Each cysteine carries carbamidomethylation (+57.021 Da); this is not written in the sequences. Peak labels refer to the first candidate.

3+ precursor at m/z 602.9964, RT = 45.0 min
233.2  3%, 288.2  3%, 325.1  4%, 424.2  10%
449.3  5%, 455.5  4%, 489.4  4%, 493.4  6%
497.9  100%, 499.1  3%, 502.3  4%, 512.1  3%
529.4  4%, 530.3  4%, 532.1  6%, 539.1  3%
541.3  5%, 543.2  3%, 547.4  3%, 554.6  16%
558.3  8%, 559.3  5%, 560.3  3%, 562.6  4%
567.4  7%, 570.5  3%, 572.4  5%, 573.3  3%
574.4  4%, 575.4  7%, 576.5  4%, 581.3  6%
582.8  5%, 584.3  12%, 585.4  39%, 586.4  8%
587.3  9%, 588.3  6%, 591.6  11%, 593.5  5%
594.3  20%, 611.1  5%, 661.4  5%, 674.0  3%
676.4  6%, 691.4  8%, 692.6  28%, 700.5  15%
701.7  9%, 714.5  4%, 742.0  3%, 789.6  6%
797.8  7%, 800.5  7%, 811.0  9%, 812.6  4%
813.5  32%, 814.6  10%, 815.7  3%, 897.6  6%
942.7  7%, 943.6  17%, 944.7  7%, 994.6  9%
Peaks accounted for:
y7: 800.5
y8 +P: 897.6
y8(2+): 449.3
y9 +P: 994.6
y9(2+): 497.9
y10(2+) +L: 554.6
y11(2+) +I: 611.1
y12(2+) +Y: 692.6
y13(2+) +V: 742.0
b4: 424.2
b5 +Y: 587.3
b6 +I: 700.5
b7 +L: 813.5
b7 isotope: 814.6
Peptide call: (fo)-APQVYILPPPAEQLSR
Match probability: 0.40
Runners-up: none
Precursor neutral mass: 1805.967 Da

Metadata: Organism: Homo sapiens. Sample conditions: material: cells; genotype: Flag-p62 K264Q (acetylation-mimic) expression; treatment: pull-down bait Flag-p62-K264Q; extract: Flag-M2 affinity purification. The protease used was trypsin. MS/MS on LTQ Orbitrap Elite, fragmentation by CID. Fragment masses are of low resolution, good to about 0.5 m/z.